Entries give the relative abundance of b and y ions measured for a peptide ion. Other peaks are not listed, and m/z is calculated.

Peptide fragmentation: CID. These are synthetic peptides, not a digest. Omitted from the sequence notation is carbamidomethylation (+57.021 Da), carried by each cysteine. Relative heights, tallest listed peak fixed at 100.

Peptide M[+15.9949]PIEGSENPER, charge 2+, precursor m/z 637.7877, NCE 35
245.095(15) b2|304.162(2) y2|322.654(2) y5++
358.180(24) b3|401.214(42) y3|459.202(3) y8++
487.222(26) b4|515.257(44) y4|544.244(6) b5
564.270(17) y10++|644.300(15) y5|731.332(22) y6
760.318(7) b7|788.353(100) y7|874.361(9) b8
917.396(89) y8|1030.480(31) y9|1100.456(4) b10
1127.533(9) y10

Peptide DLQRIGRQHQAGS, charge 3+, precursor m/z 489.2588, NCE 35
163.071(3) y2|229.118(3) b2|234.108(3) y3
362.167(5) y4|420.707(15) y8++|477.249(36) y9++
484.275(3) b8++|552.805(100) b9++|555.300(6) y10++
616.834(53) b10++|619.329(21) y11++|626.362(2) b5
652.353(30) b11++|680.863(24) b12++

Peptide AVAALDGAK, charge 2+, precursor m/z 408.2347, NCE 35
171.113(25) b2|242.150(6) b3|275.171(1) y3
313.187(5) b4|323.182(3) y7++|372.716(2) y8++
390.198(5) y4|426.271(2) b5|503.282(9) y5
541.298(1) b6|574.320(11) y6|645.357(100) y7
669.357(1) b8